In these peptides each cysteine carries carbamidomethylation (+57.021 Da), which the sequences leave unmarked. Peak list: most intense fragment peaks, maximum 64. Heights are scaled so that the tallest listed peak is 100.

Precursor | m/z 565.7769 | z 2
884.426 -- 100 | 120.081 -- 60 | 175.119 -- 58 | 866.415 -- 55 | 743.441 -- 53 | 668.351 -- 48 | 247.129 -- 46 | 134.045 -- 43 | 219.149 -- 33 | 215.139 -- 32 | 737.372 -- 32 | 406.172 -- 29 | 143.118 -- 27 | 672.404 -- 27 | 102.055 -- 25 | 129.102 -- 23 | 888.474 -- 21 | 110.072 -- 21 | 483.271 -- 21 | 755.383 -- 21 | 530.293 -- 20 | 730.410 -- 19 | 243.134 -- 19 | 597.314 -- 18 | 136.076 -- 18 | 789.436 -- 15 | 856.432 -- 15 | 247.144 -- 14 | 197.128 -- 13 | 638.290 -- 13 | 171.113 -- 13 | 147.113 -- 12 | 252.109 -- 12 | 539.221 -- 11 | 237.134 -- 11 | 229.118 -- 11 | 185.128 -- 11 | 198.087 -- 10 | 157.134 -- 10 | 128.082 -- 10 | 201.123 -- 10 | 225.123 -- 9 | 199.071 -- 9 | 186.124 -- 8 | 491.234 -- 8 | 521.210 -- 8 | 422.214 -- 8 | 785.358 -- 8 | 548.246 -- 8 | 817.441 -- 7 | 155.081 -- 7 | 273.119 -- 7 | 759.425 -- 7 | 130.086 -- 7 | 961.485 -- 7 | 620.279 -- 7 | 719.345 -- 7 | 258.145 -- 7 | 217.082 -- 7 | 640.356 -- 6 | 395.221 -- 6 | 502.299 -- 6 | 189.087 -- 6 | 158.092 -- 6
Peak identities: 134.045 = y1 +D, 247.129 = y2 +L, 247.144 = b2 +FV, 483.271 = b4 +VH, 597.314 = b5 +N, 668.351 = b6 +A, 755.383 = b7 +S, 884.426 = b8 +E, 229.118 = y2-H2O, 737.372 = b7-H2O, 866.415 = b8-H2O, 219.149 = a2, 640.356 = a6, 856.432 = a8, 189.087 = int(SE-CO), 199.071 = int(SE-H2O), 215.139 = int(EL-CO), 217.082 = int(SE), 225.123 = int(EL-H2O), 237.134 = int(VH), 243.134 = int(EL), 252.109 = int(HN), 273.119 = int(NAS), 422.214 = int(VHNA), 102.055 = Imm-E, 110.072 = Imm-H, 120.081 = Imm-F
First choice: FVVHNASELD
Chance of being right: 0.99
PTMs: none | Precursor error: -1.0 ppm | Cleavages seen: 7 of 9 | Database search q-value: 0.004 | Neutral mass: 1129.539 Da | Cleavage: one end was not made by the enzyme

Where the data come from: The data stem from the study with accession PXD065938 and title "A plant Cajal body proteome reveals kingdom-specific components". The specimen is from Nicotiana benthamiana. Conditions of this sample: material: leaf; extract: streptavidin-enriched biotinylated proteins; treatment: biotin labelling; method: Q Exactive HF, top7; pooled peak list. Proteins were cut into peptides with trypsin. Fragment peaks have been charge-reduced to 1+ wherever their charge could be determined.